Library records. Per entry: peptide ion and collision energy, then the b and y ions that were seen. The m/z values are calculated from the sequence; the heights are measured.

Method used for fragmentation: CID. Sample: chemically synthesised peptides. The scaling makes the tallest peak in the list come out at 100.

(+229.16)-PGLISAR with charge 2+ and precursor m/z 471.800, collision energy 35
```text
#1 (768.482 75) <b6>
#2 (697.445 84) <b5>
#3 (616.378 28) <y6>
#4 (610.413 100) <b4>
#5 (559.356 10) <y5>
#6 (497.328 74) <b3>
#7 (446.272 23) <y4>
#8 (384.244 27) <b2>
#9 (333.188 12) <y3>
#10 (327.223 2) <b1>
#11 (280.182 2) <y5++>
#12 (246.156 9) <y2>
#13 (175.119 55) <y1>
```

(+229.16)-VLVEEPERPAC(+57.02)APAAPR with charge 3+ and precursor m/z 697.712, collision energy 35
```text
#1 (1025.572 9) <b7>
#2 (959.009 6) <b16++>
#3 (910.456 100) <y9>
#4 (896.529 10) <b6>
#5 (881.949 62) <y16++>
#6 (874.964 32) <b14++>
#7 (839.445 6) <b13++>
#8 (825.407 24) <y15++>
#9 (813.404 5) <y8>
#10 (799.476 65) <b5>
#11 (790.919 20) <b12++>
#12 (775.873 14) <y14++>
#13 (755.400 8) <b11++>
#14 (742.366 8) <y7>
#15 (711.351 74) <y13++>
#16 (675.385 7) <b10++>
#17 (670.434 69) <b4>
#18 (646.830 100) <y12++>
#19 (639.866 4) <b9++>
#20 (598.304 2) <y11++>
#21 (591.340 29) <b8++>
#22 (582.336 7) <y6>
#23 (541.391 20) <b3>
#24 (533.782 19) <y10++>
#25 (511.299 12) <y5>
#26 (455.732 3) <y9++>
#27 (442.323 19) <b2>
#28 (414.246 3) <y4>
#29 (343.209 2) <y3>
#30 (329.239 19) <b1>
#31 (272.172 3) <y2>
```

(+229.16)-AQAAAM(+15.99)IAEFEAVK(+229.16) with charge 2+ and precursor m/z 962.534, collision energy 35
```text
#1 (1623.861 6) <y13>
#2 (1548.793 22) <b13>
#3 (1495.803 11) <y12>
#4 (1449.724 36) <b12>
#5 (1424.766 13) <y11>
#6 (1378.687 20) <b11>
#7 (1353.729 15) <y10>
#8 (1282.691 16) <y9>
#9 (1249.645 14) <b10>
#10 (1135.656 29) <y8>
#11 (1102.576 20) <b9>
#12 (1022.572 65) <y7>
#13 (973.534 11) <b8>
#14 (951.535 26) <y6>
#15 (902.497 54) <b7>
#16 (822.492 46) <y5>
#17 (812.434 11) <y13++>
#18 (789.413 24) <b6>
#19 (748.405 6) <y12++>
#20 (677.368 5) <y10++>
#21 (675.424 21) <y4>
#22 (642.377 38) <b5>
#23 (571.340 33) <b4>
#24 (568.332 2) <y8++>
#25 (546.381 41) <y3>
#26 (511.790 1) <y7++>
#27 (500.303 20) <b3>
#28 (475.344 36) <y2>
#29 (429.266 20) <b2>
#30 (376.276 100) <y1>
#31 (301.207 12) <b1>
```

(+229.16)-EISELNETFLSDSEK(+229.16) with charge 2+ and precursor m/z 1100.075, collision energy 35
```text
#1 (1840.938 12) <y14>
#2 (1823.875 12) <b14>
#3 (1727.854 25) <y13>
#4 (1694.832 3) <b13>
#5 (1640.822 10) <y12>
#6 (1607.800 54) <b12>
#7 (1511.779 27) <y11>
#8 (1492.773 7) <b11>
#9 (1405.741 31) <b10>
#10 (1398.695 43) <y10>
#11 (1292.657 20) <b9>
#12 (1284.652 20) <y9>
#13 (1155.609 44) <y8>
#14 (1145.589 25) <b8>
#15 (1054.562 36) <y7>
#16 (1044.541 46) <b7>
#17 (915.498 31) <b6>
#18 (907.493 35) <y6>
#19 (801.456 37) <b5>
#20 (794.409 49) <y5>
#21 (707.377 16) <y4>
#22 (688.371 56) <b4>
#23 (642.830 2) <y9++>
#24 (592.350 100) <y3>
#25 (559.329 16) <b3>
#26 (505.318 5) <y2>
#27 (472.297 21) <b2>
#28 (376.276 19) <y1>
#29 (359.213 21) <b1>
```

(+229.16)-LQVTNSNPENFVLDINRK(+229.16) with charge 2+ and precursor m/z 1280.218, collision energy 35
```text
#1 (1990.056 13) <y15>
#2 (1914.017 6) <b15>
#3 (1889.008 6) <y14>
#4 (1800.933 75) <b14>
#5 (1774.965 13) <y13>
#6 (1687.933 14) <y12>
#7 (1685.906 12) <b13>
#8 (1573.890 85) <y11>
#9 (1572.822 17) <b12>
#10 (1476.837 7) <y10>
#11 (1473.754 13) <b11>
#12 (1347.795 24) <y9>
#13 (1326.685 9) <b10>
#14 (1233.752 18) <y8>
#15 (1212.642 12) <b9>
#16 (1109.095 6) <y17++>
#17 (1092.584 17) <b17++>
#18 (1086.683 18) <y7>
#19 (1083.600 1) <b8>
#20 (995.531 7) <y15++>
#21 (987.615 47) <y6>
#22 (986.547 84) <b7>
#23 (945.008 5) <y14++>
#24 (887.986 1) <y13++>
#25 (874.531 20) <y5>
#26 (872.504 22) <b6>
#27 (844.470 4) <y12++>
#28 (787.449 9) <y11++>
#29 (785.472 10) <b5>
#30 (759.504 100) <y4>
#31 (671.429 7) <b4>
#32 (646.420 8) <y3>
#33 (570.381 13) <b3>
#34 (532.377 3) <y2>
#35 (471.313 26) <b2>
#36 (376.276 5) <y1>
```

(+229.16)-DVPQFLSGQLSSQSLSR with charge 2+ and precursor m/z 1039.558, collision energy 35
```text
#1 (1903.996 3) <b16>
#2 (1816.964 1) <b15>
#3 (1733.918 20) <y16>
#4 (1703.880 2) <b14>
#5 (1634.850 100) <y15>
#6 (1616.848 8) <b13>
#7 (1537.797 4) <y14>
#8 (1488.790 1) <b12>
#9 (1409.738 18) <y13>
#10 (1401.758 4) <b11>
#11 (1314.725 8) <b10>
#12 (1262.670 23) <y12>
#13 (1201.641 10) <b9>
#14 (1149.586 38) <y11>
#15 (1073.583 2) <b8>
#16 (1062.554 18) <y10>
#17 (1016.561 9) <b7>
#18 (1005.532 4) <y9>
#19 (929.529 18) <b6>
#20 (877.474 9) <y8>
#21 (867.463 1) <y16++>
#22 (817.928 5) <y15++>
#23 (816.445 17) <b5>
#24 (764.390 12) <y7>
#25 (677.358 5) <y6>
#26 (669.377 11) <b4>
#27 (590.326 2) <y5>
#28 (541.318 2) <b3>
#29 (462.267 2) <y4>
#30 (444.266 28) <b2>
#31 (345.197 30) <b1>
```

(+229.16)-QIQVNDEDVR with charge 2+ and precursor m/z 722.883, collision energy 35
```text
#1 (1270.648 5) <b9>
#2 (1171.579 100) <b8>
#3 (1087.538 10) <y9>
#4 (1056.552 6) <b7>
#5 (974.454 6) <y8>
#6 (927.510 29) <b6>
#7 (846.395 4) <y7>
#8 (812.483 3) <b5>
#9 (747.327 2) <y6>
#10 (698.440 8) <b4>
#11 (633.284 1) <y5>
#12 (599.371 9) <b3>
#13 (518.257 13) <y4>
#14 (471.313 6) <b2>
#15 (389.214 2) <y3>
#16 (358.229 8) <b1>
#17 (274.187 50) <y2>
```